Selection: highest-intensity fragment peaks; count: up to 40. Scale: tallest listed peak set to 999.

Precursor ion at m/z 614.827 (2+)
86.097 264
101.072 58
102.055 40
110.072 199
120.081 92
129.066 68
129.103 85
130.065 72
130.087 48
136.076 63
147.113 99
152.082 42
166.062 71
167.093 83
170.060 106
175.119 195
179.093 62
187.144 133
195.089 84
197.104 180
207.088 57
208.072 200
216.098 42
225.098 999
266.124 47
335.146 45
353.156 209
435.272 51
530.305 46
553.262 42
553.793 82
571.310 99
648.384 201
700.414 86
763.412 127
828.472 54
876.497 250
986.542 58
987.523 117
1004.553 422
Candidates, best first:
  SHQLDNVFIR - 99%
Formula: C54H85N17O16
Monoisotopic mass: 1227.6360 Da
Intensity explained: 70%
Bonds covered: 7 of 9
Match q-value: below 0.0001
Species: Caenorhabditis elegans
Measured neutral mass: 1227.639 Da
Residues the ladder does not order: N6-V7, F8-I9
Peak annotations:
86.10	immonium L/I
101.07	immonium Q
110.07	immonium H
120.08	immonium F
175.12	y1
197.10	a2
207.09	b2-H2O
225.10	b2
266.12	HQ internal
335.15	b3-H2O
353.16	b3
435.27	y3
571.31	y9²⁺
648.38	y5
763.41	y6
876.50	y7
986.54	y8-H2O
987.52	y8-NH3
1004.55	y8

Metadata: Species listed for the study: Caenorhabditis elegans and Homo sapiens. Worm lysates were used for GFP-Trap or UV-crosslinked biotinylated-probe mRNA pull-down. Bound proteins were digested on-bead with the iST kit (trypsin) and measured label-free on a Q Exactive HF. Proteins were proteolysed with trypsin. Instrument: Q Exactive HF; fragmentation: HCD.